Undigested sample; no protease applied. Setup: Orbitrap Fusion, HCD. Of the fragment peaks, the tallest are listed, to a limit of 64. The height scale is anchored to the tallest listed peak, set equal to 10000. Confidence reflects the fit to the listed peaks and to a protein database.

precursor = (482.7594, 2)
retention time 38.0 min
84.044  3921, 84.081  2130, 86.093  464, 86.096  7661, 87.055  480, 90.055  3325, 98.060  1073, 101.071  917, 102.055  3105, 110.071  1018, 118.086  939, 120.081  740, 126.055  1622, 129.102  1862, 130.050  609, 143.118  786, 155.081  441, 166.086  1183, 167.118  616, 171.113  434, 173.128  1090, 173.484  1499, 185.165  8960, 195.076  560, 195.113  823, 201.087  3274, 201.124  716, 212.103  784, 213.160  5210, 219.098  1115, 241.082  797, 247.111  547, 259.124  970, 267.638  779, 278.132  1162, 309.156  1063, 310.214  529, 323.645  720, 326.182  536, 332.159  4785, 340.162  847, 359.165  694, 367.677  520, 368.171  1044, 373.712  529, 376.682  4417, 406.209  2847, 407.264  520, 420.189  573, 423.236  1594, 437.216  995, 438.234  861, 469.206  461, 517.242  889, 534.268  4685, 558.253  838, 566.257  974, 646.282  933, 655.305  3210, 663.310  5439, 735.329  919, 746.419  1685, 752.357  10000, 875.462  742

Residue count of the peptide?
Its length is 9 residues.

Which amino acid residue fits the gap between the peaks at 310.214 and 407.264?
The interval measures 97.050 and matches proline (P), residue mass 97.053.

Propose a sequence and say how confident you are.
LVPPPNQEA
P(correct): 0.99
Alternative assignments: nothing close

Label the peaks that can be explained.
m/z 90.06: y1
m/z 219.10: y2
m/z 558.25: y5
m/z 655.31: y6
m/z 752.36: y7
m/z 213.16: b2
m/z 310.21: b3
m/z 407.26: b4
m/z 746.42: b7
m/z 875.46: b8
m/z 201.09: y2-H2O
m/z 735.33: y7-NH3
m/z 185.17: a2
m/z 167.12: int(PP-CO)
m/z 195.11: int(PP)
m/z 212.10: int(PN)
m/z 309.16: int(PPN)
m/z 340.16: int(PNQ)
m/z 406.21: int(PPPN)
m/z 437.22: int(PPNQ)
m/z 469.21: int(PNQE)
m/z 534.27: int(PPPNQ)
m/z 566.26: int(PPNQE)
m/z 663.31: int(PPPNQE)
m/z 84.04: E-H2O immonium
m/z 86.10: L/I immonium
m/z 87.06: N immonium
m/z 101.07: Q immonium
m/z 102.06: E immonium

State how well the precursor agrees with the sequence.
Theoretical m/z 482.7585; mass error +1.8 ppm.

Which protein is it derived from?
Plectin (PLEC, Q15149), residues 994 to 1002.

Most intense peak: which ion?
m/z 752.357 is identified as y7, representing the last 7 residues (PPPNQEA), charge 1+.